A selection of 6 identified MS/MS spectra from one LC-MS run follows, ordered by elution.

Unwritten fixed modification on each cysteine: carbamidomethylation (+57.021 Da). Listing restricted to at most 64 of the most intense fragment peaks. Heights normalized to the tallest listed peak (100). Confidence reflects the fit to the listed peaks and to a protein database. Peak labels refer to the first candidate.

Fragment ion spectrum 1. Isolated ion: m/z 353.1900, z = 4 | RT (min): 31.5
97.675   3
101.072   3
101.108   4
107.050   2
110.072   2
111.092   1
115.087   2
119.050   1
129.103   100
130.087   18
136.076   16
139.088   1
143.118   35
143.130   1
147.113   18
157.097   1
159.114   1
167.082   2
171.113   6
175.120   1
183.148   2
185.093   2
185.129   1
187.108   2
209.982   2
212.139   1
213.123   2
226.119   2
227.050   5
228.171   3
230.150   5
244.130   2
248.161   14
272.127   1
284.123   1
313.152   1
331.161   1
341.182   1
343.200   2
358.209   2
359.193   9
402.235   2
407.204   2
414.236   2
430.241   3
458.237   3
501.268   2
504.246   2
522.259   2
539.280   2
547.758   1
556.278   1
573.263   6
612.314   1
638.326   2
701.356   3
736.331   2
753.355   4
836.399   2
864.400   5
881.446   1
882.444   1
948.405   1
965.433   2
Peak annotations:
147.113 y1
248.161 y2
539.280 y4
556.278 y9^2
171.113 b2
414.236 b4
501.268 b5
129.103 y1-18
130.087 y1-17
230.150 y2-18
358.209 y3-18
359.193 y3-17
522.259 y4-17
547.758 y9-17^2
143.118 a2
313.152 int. KDS-18
331.161 int. KDS
343.200 int. VKD
458.237 int. DSVR
101.072 imm Q
101.108 imm K
136.076 imm Y
Candidate: AVKDSVRDYQTK
Certainty: confident

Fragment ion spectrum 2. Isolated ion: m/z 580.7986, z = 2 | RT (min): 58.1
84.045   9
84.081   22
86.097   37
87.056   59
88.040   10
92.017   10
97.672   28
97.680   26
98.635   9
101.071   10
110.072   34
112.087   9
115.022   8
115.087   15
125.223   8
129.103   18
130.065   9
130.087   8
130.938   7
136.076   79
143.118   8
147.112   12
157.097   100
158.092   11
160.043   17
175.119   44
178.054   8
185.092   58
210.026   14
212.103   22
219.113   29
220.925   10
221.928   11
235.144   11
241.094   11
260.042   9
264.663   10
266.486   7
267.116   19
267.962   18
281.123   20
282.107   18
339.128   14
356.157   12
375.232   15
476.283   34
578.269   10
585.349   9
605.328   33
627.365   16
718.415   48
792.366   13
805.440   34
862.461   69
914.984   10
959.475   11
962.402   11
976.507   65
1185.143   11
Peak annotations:
175.119 y1
375.232 y3
476.283 y4
605.328 y5
718.415 y6
805.440 y7
862.461 y8
976.507 y9
185.092 b2
356.157 b4
158.092 y1-17
959.475 y9-17
281.123 b3-18
282.107 b3-17
339.128 b4-17
157.097 a2
212.103 int. PN
84.045 imm E-18
86.097 imm L/I
87.056 imm N
112.087 imm R-17
Candidate: SPNGSIETSLR
Certainty: confident

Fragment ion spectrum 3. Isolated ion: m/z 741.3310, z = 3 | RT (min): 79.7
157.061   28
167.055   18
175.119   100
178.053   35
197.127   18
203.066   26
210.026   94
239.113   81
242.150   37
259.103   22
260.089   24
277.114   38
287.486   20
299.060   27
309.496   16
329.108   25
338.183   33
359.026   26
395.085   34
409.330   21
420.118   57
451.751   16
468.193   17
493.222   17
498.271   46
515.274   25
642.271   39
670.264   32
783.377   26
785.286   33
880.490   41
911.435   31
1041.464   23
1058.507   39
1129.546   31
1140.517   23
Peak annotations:
175.119 y1
515.274 y4
203.066 b2
260.089 b3
420.118 b4
670.264 b6
785.286 b7
642.271 a6
Candidate: SDGCLHDSQHPWMRPGWR
Certainty: fairly confident

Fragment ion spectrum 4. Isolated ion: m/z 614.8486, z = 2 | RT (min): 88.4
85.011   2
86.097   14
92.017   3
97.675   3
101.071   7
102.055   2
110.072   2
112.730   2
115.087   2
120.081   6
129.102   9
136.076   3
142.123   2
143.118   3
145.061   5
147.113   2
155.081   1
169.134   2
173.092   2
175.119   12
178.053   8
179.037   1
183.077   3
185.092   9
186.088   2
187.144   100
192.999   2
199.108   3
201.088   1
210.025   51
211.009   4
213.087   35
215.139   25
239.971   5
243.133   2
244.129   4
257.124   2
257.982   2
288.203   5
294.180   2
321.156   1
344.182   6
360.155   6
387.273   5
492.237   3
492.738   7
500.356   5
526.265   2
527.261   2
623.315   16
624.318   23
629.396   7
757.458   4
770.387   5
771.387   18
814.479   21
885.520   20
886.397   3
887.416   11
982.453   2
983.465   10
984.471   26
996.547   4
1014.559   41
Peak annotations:
175.119 y1
288.203 y2
387.273 y3
500.356 y4
629.396 y5
757.458 y6
814.479 y7
885.520 y8
1014.559 y9
215.139 b2
344.182 b3
996.547 y9-18
187.144 a2
173.092 int. EA-28
183.077 int. EA-18
186.088 int. GQ
201.088 int. EA
243.133 int. IE
257.124 int. AGQ
86.097 imm L/I
101.071 imm Q
102.055 imm E
Candidate: TIEAGQELVLR
Certainty: confident
Looks chimeric with: SGVPDFPSTYR/2 at m/z 613.30, with b2 145.061, b3 244.129, y4 526.265, y5 623.315, y6 770.387

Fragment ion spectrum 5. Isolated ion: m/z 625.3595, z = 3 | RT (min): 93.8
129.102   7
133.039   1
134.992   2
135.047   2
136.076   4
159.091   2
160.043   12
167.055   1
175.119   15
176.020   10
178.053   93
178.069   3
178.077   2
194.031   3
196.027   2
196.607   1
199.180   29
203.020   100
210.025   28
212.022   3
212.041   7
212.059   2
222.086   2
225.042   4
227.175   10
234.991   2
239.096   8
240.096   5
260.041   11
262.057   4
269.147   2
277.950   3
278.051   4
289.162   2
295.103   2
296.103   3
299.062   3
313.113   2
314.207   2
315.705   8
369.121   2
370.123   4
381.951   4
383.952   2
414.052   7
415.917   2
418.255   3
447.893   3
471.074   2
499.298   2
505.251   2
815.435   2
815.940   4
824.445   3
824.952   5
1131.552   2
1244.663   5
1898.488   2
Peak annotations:
175.119 y1
418.255 y3
315.705 y5^2
824.445 y15^2
227.175 b2
314.207 b3
1244.663 b12
815.940 y15-17^2
199.180 a2
824.952 y15^2 isotope
Candidate: LLSFGTRPVTGDLVSRR
Certainty: fairly confident

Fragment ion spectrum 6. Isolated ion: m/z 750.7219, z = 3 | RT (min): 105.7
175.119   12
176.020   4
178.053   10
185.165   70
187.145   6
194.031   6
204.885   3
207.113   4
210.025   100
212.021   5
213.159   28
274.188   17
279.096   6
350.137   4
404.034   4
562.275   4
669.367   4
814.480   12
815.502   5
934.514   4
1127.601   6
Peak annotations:
175.119 y1
274.188 y2
814.480 y7
1127.601 y10
213.159 b2
562.275 b9^2
185.165 a2
279.096 int. YD
350.137 int. YDA
Candidate: IVYDAYNQRPTDNALLEVR
Certainty: fairly confident

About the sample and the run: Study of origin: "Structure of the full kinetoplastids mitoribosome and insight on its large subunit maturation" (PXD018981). Organisms in this study: Leishmania tarentolae and Trypanosoma cruzi cruzi. Enzyme: trypsin. Instrument = Q Exactive; fragmentation = HCD.